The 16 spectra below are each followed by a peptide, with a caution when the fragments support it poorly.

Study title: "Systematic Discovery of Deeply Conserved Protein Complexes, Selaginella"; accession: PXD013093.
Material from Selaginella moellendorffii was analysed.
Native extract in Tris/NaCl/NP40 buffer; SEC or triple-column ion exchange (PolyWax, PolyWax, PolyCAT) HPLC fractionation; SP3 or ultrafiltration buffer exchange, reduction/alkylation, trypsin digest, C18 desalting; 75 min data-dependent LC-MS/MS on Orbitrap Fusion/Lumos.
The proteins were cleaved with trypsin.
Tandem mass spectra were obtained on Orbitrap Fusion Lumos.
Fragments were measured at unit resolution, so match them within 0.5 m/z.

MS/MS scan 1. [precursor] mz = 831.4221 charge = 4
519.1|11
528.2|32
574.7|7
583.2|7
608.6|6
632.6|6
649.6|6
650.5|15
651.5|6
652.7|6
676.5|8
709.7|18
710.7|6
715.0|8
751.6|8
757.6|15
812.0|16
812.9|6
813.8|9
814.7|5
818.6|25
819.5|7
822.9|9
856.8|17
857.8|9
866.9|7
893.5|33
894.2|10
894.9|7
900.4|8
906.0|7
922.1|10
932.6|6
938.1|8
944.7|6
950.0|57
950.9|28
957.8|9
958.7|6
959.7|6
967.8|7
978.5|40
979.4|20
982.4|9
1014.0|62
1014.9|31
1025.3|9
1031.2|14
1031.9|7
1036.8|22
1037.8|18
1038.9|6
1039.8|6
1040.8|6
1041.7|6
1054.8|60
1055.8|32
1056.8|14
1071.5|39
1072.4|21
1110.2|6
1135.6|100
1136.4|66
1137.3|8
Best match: GKEDLPEELVFHINYLGADQPTFTLNFSK (confidence 0.55)
Labelled peaks: 528.2 -> y9 2+, 608.6 -> y5, 709.7 -> y6, 710.7 -> y6 isotope, 856.8 -> y7, 857.8 -> y7 isotope, 957.8 -> y8, 958.7 -> y8 isotope, 1014.0 -> b18 2+, 1036.8 -> y9-H2O, 1037.8 -> y9-H2O isotope, 1054.8 -> y9, 1055.8 -> y9 isotope, 1071.5 -> b19 2+

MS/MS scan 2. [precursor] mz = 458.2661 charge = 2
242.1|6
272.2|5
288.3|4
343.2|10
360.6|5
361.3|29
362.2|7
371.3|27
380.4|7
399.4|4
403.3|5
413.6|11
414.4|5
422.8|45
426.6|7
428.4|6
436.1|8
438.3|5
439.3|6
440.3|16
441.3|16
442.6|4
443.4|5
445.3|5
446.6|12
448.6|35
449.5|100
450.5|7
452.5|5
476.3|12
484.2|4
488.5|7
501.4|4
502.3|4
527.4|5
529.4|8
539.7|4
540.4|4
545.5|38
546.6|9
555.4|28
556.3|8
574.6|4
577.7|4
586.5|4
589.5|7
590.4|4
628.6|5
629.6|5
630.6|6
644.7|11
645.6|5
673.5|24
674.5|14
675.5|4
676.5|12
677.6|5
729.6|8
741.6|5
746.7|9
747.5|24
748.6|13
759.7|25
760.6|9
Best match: GVDVGTVIR (confidence 0.75)
Labelled peaks: 272.2 -> b3, 288.3 -> y2, 371.3 -> b4, 428.4 -> b5, 449.5 -> parent-H2O 2+, 488.5 -> y4, 501.4 -> a6, 527.4 -> y5-H2O, 529.4 -> b6, 545.5 -> y5, 546.6 -> y5 isotope, 628.6 -> b7, 644.7 -> y6, 645.6 -> y6 isotope, 759.7 -> y7, 760.6 -> y7 isotope

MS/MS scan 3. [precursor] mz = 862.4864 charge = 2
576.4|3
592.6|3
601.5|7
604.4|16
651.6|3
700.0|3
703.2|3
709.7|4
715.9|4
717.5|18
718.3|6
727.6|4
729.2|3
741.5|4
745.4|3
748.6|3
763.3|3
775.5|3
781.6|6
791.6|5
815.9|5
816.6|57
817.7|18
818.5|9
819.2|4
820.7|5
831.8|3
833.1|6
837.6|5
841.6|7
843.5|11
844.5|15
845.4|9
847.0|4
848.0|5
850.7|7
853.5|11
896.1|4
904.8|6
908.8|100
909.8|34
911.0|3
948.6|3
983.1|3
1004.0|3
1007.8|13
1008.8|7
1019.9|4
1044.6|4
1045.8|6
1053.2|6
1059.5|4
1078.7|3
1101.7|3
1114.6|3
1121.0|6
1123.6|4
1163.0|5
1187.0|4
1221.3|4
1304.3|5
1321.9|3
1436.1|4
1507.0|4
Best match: (-17.03)-QLTDYIVPPLIEALR (confidence 0.35)
Labelled peaks: 576.4 -> a5, 601.5 -> y5, 604.4 -> b5, 717.5 -> b6, 816.6 -> b7, 817.7 -> b7 isotope, 853.5 -> parent-H2O 2+, 908.8 -> y8, 909.8 -> y8 isotope, 1007.8 -> y9, 1008.8 -> y9 isotope, 1121.0 -> y10

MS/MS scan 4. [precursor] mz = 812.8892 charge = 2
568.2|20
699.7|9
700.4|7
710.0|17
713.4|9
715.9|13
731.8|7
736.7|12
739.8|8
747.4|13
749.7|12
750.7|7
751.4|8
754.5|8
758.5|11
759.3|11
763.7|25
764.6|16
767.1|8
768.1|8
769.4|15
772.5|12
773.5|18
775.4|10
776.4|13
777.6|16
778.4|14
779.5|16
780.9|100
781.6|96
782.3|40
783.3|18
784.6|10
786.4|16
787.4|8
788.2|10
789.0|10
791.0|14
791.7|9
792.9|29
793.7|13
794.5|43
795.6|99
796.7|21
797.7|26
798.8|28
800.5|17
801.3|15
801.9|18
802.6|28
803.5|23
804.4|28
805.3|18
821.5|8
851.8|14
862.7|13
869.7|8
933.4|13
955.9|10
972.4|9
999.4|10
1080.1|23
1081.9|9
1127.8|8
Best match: no peptide assigned

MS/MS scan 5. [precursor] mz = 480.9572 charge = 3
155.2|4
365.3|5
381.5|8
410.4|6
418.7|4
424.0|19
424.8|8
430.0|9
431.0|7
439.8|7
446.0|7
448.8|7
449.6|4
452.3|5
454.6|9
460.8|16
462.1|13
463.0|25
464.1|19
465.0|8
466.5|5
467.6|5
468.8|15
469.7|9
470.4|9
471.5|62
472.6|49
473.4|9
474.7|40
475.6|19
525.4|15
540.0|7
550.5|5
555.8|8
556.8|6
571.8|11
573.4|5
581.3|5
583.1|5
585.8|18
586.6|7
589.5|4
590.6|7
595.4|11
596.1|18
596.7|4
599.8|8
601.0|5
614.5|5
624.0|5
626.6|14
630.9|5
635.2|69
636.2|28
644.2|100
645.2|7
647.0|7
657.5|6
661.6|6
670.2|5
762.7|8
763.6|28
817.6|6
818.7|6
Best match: GPPPKKPLTPPSPK (confidence 0.40)
Labelled peaks: 155.2 -> b2, 462.1 -> y13 3+, 525.4 -> y5, 555.8 -> b11 2+, 595.4 -> y11 2+, 599.8 -> b12 2+, 644.2 -> y12 2+

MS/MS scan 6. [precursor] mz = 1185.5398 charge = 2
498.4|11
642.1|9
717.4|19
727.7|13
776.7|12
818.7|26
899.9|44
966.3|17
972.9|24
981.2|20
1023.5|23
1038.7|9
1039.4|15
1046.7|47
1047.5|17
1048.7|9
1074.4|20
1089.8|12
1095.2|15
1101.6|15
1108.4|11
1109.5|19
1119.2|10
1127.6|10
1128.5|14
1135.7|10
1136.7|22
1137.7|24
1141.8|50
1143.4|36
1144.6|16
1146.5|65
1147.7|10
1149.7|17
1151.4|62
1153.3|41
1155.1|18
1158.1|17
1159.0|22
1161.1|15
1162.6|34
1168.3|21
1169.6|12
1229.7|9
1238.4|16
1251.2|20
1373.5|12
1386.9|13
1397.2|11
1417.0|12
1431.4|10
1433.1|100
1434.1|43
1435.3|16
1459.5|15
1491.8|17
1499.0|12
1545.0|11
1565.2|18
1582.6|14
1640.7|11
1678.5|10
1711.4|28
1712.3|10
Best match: unidentified

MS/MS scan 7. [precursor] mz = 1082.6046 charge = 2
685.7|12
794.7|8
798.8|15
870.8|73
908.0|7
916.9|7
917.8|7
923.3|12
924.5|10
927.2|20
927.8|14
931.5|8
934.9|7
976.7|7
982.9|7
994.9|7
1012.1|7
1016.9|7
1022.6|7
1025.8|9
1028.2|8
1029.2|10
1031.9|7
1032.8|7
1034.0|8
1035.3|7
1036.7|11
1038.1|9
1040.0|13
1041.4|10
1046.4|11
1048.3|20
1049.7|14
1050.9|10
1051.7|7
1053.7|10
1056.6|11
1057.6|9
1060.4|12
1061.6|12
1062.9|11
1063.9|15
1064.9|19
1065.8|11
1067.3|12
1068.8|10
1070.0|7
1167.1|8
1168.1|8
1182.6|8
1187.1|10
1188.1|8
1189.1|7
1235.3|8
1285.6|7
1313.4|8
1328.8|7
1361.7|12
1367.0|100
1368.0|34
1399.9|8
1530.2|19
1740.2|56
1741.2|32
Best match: LVVLPLYPQFSISTSGSSLR (confidence 0.60)
Labelled peaks: 794.7 -> y8, 798.8 -> b7, 870.8 -> y16 2+, 927.2 -> y17 2+, 994.9 -> y10, 1367.0 -> y13, 1368.0 -> y13 isotope, 1530.2 -> y14, 1740.2 -> y16, 1741.2 -> y16 isotope

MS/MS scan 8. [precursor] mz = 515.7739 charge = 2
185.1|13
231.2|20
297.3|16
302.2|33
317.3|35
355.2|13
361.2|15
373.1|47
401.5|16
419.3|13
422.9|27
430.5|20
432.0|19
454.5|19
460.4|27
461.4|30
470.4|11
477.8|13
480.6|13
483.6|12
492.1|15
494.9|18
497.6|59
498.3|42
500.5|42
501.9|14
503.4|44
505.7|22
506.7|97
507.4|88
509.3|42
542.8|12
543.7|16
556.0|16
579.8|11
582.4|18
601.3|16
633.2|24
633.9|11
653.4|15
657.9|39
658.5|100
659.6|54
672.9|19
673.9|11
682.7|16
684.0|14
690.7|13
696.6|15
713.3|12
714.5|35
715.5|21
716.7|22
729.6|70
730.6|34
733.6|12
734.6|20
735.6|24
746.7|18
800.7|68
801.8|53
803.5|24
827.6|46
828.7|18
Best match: WEGREVVR (confidence 0.40)
Labelled peaks: 355.2 -> b3-H2O or y3-H2O, 373.1 -> b3 or y3, 422.9 -> y7 2+, 506.7 -> parent-H2O 2+, 658.5 -> y5, 659.6 -> y5 isotope

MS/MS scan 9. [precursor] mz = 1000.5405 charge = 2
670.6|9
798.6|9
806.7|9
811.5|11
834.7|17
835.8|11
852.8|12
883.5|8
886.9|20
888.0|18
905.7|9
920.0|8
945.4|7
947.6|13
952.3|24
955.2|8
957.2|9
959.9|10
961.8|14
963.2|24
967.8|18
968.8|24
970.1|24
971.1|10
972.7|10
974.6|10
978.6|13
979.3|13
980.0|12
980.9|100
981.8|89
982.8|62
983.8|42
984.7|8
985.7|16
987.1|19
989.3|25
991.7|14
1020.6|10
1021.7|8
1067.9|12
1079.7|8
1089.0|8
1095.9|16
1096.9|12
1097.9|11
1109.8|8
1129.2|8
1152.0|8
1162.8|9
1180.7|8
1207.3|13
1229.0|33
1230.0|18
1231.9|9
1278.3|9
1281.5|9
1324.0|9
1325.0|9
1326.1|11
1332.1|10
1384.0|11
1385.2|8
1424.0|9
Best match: YLETAVEVDPGRPVLVDK (confidence 0.35)
Labelled peaks: 883.5 -> y8, 980.9 -> y9, 991.7 -> parent-H2O 2+, 1020.6 -> b9, 1021.7 -> b9 isotope

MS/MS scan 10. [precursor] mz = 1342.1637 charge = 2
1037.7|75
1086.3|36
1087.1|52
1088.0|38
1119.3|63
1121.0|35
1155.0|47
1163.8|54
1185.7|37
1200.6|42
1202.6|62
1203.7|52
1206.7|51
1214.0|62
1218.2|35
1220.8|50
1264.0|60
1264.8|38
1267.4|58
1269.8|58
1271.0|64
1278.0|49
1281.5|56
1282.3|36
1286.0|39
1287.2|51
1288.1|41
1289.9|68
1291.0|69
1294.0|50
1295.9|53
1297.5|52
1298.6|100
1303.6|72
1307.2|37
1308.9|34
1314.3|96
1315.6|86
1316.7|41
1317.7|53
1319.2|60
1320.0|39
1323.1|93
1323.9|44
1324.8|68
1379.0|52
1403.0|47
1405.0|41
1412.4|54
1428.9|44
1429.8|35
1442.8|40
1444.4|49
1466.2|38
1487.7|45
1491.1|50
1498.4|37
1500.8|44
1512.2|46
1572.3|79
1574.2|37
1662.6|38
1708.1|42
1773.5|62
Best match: VFEAPTAFLDTLDLLTSSSGNEEAR (confidence 0.35)
Labelled peaks: no assignments

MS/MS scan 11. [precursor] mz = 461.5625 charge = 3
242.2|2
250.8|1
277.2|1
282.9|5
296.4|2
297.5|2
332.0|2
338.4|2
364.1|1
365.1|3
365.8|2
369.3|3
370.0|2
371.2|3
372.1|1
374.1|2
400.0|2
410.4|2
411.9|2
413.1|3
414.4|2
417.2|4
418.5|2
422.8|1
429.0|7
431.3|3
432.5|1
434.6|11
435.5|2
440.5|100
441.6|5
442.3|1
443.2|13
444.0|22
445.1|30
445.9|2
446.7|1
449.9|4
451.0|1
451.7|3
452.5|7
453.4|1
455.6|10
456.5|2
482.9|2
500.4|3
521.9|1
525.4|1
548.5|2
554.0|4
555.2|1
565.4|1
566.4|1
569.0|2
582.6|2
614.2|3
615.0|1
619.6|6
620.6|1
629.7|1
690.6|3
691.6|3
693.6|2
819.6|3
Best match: unidentified

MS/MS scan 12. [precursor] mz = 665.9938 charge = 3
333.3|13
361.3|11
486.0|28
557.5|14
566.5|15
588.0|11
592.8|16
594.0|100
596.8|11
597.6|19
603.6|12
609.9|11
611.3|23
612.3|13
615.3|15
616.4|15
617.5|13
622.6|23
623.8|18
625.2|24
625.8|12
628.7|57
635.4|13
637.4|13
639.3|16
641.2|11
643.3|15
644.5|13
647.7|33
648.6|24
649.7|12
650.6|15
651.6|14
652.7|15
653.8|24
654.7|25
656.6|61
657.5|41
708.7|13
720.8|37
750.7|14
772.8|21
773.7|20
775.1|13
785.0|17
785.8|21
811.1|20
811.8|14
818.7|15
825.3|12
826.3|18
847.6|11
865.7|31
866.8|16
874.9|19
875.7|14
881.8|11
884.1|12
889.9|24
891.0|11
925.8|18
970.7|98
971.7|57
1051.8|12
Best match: STSHQSVFADADFEILTK (confidence 0.80)
Labelled peaks: 603.6 -> y5, 628.7 -> b6, 750.7 -> y6, 818.7 -> b15 2+, 865.7 -> y7, 866.8 -> y7 isotope, 874.9 -> b8, 925.8 -> b17 2+, 1051.8 -> y9

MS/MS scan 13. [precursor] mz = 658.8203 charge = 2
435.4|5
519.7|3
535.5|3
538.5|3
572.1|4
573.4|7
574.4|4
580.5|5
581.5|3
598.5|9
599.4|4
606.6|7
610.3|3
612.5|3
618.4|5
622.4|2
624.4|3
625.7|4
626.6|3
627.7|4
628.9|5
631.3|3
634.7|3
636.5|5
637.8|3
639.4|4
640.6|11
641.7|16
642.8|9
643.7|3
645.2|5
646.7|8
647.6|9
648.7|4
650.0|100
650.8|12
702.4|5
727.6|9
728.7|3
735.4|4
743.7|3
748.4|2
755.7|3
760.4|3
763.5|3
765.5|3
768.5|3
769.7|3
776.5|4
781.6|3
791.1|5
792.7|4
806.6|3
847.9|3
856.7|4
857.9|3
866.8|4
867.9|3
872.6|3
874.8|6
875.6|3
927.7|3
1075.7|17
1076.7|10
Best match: QISNFEYLM(+15.99)R (confidence 0.35)
Labelled peaks: 435.4 -> y3, 573.4 -> b5-NH3, 580.5 -> y4-H2O, 598.5 -> y4, 599.4 -> y4 isotope, 650.0 -> parent-H2O 2+, 727.6 -> y5, 728.7 -> y5 isotope, 856.7 -> y6-H2O, 1075.7 -> y8, 1076.7 -> y8 isotope

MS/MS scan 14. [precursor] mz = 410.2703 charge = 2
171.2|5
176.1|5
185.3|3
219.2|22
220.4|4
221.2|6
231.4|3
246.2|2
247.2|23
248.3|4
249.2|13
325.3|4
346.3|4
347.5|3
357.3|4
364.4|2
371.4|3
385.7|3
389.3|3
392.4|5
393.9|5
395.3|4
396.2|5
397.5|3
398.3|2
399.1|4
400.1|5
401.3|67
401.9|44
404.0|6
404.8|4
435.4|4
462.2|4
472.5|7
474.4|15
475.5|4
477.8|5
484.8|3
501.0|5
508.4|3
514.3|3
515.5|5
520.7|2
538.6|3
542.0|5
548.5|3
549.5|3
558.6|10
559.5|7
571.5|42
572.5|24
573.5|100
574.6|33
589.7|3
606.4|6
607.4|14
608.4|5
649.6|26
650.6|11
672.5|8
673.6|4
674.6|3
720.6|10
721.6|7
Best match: VFVILTK (confidence 0.60)
Labelled peaks: 219.2 -> a2, 247.2 -> b2, 248.3 -> y2, 346.3 -> b3, 401.3 -> parent-H2O 2+, 474.4 -> y4, 475.5 -> y4 isotope, 573.5 -> y5, 574.6 -> y5 isotope, 720.6 -> y6

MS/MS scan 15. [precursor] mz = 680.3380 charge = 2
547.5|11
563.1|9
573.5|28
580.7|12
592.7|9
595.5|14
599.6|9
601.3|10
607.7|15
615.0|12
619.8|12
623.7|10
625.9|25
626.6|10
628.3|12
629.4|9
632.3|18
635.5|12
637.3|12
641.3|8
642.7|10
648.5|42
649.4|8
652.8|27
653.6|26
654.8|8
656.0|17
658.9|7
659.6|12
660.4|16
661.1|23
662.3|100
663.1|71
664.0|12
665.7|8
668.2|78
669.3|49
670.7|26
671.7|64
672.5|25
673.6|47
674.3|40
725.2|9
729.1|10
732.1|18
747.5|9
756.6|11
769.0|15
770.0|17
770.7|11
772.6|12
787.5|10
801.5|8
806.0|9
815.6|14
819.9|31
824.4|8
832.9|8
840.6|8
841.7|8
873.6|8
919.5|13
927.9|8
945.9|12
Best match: unknown

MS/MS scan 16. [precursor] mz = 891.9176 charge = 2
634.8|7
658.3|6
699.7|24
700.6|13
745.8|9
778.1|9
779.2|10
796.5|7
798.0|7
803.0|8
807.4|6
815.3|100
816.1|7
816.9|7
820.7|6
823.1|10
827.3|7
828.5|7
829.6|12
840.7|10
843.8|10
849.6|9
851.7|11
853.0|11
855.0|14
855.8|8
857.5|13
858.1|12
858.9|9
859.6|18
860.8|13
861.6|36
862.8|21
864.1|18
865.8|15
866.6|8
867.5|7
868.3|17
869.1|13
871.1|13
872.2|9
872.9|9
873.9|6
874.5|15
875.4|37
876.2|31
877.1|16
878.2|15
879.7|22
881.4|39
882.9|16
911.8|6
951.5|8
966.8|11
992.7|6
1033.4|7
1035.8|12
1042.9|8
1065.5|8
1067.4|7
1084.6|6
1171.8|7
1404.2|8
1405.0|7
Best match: no reliable match